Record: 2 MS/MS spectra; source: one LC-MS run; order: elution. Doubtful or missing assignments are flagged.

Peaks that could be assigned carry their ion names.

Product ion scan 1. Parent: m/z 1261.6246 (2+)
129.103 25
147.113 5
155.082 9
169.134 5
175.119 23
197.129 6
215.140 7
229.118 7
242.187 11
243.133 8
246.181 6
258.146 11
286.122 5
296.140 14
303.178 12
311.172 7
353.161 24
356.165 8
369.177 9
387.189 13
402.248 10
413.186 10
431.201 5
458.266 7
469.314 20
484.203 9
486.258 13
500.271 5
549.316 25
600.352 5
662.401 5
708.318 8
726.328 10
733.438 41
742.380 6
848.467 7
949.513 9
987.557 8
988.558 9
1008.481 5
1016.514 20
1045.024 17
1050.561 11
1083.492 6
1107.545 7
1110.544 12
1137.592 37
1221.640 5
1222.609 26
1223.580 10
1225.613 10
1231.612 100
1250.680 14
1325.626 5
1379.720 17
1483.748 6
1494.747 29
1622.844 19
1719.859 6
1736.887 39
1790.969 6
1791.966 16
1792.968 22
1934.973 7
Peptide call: no reliable match
Observed mass: 2521.235 Da

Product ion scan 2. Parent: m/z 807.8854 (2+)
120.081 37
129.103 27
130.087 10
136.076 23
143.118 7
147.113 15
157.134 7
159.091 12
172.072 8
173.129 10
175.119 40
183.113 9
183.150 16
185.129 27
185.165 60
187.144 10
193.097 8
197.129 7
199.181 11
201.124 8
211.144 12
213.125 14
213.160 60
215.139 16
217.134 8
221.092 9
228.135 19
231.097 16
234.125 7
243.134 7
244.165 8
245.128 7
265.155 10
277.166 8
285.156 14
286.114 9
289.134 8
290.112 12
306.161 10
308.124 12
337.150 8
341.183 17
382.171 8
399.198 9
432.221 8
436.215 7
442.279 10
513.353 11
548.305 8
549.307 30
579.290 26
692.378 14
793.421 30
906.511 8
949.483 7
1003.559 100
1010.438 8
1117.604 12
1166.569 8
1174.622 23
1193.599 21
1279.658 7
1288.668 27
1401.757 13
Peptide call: unassigned
Observed mass: 1613.756 Da

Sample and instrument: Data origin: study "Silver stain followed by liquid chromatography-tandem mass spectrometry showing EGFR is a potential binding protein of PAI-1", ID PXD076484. The sample under study is from Homo sapiens. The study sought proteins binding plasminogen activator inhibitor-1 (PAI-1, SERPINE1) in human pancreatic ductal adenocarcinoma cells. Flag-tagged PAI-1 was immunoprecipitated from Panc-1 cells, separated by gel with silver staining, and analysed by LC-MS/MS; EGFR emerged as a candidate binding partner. Experimental condition: strain: Panc-1; material: pancreatic ductal adenocarcinoma cells; treatment: pull-down with bait Flag-PAI-1; extract: anti-Flag immunoprecipitate. For digestion, trypsin was used. Instrument used: Q Exactive Plus. Fragmentation used: HCD.